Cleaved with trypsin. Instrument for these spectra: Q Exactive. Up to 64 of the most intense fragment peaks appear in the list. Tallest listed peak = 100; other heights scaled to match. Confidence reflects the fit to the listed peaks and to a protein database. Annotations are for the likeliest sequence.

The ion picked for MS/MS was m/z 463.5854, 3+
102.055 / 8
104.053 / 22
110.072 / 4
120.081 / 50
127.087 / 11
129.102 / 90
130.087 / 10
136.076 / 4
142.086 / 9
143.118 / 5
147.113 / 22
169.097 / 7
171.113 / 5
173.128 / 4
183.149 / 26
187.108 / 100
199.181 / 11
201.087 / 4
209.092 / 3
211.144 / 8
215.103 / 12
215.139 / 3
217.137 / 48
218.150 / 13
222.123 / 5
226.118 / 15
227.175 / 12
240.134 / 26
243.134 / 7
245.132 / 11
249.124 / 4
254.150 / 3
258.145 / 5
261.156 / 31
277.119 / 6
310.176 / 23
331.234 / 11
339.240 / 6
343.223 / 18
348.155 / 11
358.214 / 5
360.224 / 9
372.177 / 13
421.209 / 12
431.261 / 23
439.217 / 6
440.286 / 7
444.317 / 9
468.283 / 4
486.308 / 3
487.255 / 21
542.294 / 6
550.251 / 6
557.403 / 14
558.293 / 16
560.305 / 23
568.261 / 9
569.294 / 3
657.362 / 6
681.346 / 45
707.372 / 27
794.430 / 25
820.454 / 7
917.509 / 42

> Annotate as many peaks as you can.
* 187.108 = a2
* 129.102 = y1-H2O
* 120.081 = immonium F
* 917.509 = y8
* 261.156 = y2
* 707.372 = y6
* 560.305 = y5
* 431.261 = y4
* 147.113 = y1
* 558.293 = internal PIFEA
* 215.103 = b2
* 348.155 = internal FEA
* 130.087 = y1-NH3
* 360.224 = y3
* 102.055 = immonium E
* 820.454 = y7
* 657.362 = internal PIFEAV
* 542.294 = y5-H2O
* 339.240 = internal KPI
* 468.283 = internal EKPI
* 569.294 = b5
* 486.308 = internal KPIF

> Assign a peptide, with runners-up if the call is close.
DVEKPIFEAVNK
Certainty: near certain, 99%
Likely also present: MLLEEYK (2+, m/z 463.24): b2 245.132, y2 310.176, b3 358.214, y3 439.217, b4 487.255, y4 568.261, y5 681.346, y6 794.430